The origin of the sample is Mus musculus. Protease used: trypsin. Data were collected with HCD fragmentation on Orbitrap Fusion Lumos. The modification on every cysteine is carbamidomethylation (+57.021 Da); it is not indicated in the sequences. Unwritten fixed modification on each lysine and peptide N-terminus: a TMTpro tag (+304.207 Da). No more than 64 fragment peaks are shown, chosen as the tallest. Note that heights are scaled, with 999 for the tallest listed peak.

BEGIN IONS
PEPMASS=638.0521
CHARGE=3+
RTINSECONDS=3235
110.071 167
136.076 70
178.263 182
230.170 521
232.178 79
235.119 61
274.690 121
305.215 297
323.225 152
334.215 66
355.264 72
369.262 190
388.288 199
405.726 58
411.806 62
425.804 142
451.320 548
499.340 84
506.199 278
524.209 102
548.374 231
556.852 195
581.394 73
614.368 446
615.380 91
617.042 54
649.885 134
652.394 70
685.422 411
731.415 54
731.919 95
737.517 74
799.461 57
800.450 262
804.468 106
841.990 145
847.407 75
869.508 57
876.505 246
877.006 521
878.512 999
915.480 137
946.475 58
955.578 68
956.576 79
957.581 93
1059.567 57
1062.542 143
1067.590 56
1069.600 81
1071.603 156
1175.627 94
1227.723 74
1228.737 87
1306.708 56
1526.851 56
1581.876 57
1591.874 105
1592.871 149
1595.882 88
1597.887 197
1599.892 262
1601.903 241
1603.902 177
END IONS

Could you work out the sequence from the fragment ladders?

The uncharged mass of the precursor at m/z 638.0521 (3+) is 1911.134 Da.

y fragments, read from the C-terminus, starting with one water and one proton (19.018):
y1 451.320: +432.302 = K(+304.21)
y3 685.422: +234.102 = a gap that fits A + Y, or F + S, or H + P (order open)
y4 800.450: +115.028 = D
y5 915.480: +115.030 = D
y6 1062.542: +147.062 = F
y7 1175.627: +113.085 = L/I
Last y -> MH+ (whole peptide): 736.51 = K(+304.21) with the terminal +304.21

In the b series, reading runs from the N-terminus and begins at a proton (1.007):
b1 737.517: +736.510 = K(+304.21) with the terminal +304.21
b? 1227.723: +490.206 = residues not identified by this step
End of the b ladder to MH+ - H2O: 666.41 = residues not identified by this step

Reading, N- to C-terminus: KLFDD[234.102 Da]K (unresolved stretches are given as masses). Mass does not tell L from I, so L stands for either.

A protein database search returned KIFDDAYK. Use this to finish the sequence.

- AY: calculated 234.100, observed 234.102
Its calculated mass is 1911.129 Da, and the precursor gives 1911.134.

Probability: 99%
Matched peaks:
- y1, 451.320
- y3, 685.422
- y4, 800.450
- y5, 915.480
- y6, 1062.542
- y7, 1175.627
- b1, 737.517
- b1²⁺, 369.262
- b2²⁺, 425.804
- b3²⁺, 499.340
- b4²⁺, 556.852
- b5, 1227.723
- b5²⁺, 614.368
- b6²⁺, 649.885
- b7²⁺, 731.415
- precursor²⁺, 956.576
- imm(Y), 136.076
- cleaved tag, 305.215
- b7²⁺ iso1, 731.919